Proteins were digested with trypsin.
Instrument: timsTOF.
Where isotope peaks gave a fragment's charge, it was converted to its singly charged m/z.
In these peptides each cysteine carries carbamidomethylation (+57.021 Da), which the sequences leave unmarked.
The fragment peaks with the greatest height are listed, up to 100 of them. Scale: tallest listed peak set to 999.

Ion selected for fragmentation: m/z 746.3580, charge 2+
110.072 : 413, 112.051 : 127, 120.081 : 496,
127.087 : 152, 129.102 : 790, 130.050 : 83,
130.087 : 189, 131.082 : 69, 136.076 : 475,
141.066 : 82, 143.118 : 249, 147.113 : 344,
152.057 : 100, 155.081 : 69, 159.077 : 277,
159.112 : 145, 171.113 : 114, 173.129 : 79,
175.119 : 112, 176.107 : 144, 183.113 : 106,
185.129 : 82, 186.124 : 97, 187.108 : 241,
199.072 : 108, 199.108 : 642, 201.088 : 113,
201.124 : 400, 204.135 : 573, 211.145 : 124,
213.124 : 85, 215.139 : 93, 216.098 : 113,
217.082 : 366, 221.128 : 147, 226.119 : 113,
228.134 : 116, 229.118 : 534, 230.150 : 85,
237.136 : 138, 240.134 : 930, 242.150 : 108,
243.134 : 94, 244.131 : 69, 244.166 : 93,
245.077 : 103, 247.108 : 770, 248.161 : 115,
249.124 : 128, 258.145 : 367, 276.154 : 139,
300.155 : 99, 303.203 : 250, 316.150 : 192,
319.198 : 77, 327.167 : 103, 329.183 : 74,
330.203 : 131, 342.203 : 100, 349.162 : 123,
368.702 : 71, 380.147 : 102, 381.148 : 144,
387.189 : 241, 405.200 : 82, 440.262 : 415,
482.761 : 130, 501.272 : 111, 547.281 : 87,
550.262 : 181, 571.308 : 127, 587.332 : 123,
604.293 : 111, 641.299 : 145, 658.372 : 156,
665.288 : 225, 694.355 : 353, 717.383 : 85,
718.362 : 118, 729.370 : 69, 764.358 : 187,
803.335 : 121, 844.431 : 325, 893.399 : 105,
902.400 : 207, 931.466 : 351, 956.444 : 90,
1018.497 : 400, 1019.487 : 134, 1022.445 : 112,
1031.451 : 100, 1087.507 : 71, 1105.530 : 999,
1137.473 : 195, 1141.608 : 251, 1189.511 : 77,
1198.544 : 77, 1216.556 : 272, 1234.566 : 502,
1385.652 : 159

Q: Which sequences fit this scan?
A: ASVESSSGEAFHVGK 99%

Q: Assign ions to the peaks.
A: 110.07 (immonium H), 120.08 (immonium F), 129.10 (y1-H2O), 130.09 (y1-NH3), 131.08 (a2), 141.07 (b2-H2O), 147.11 (y1), 159.08 (b2), 186.12 (y2-H2O), 187.11 (y2-NH3), 204.14 (y2), 230.15 (a3), 240.13 (b3-H2O), 258.15 (b3), 303.20 (y3), 316.15 (int SVE), 387.19 (b4), 440.26 (y4), 587.33 (y5), 658.37 (y6), 844.43 (y8), 931.47 (y9), 1018.50 (y10), 1105.53 (y11), 1189.51 (b12), 1216.56 (y12-H2O), 1234.57 (y12)

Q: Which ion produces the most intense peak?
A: Ion: y11. m/z: 1105.530. Corresponds to the last 11 residues (SSSGEAFHVGK), charge 1+.

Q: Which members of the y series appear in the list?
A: y1, y2, y3, y4, y5, y6, y8, y9, y10, y11 and y12.

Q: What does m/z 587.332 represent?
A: m/z: 587.332 | Ion: y5 | Description: the last 5 residues (FHVGK), charge 1+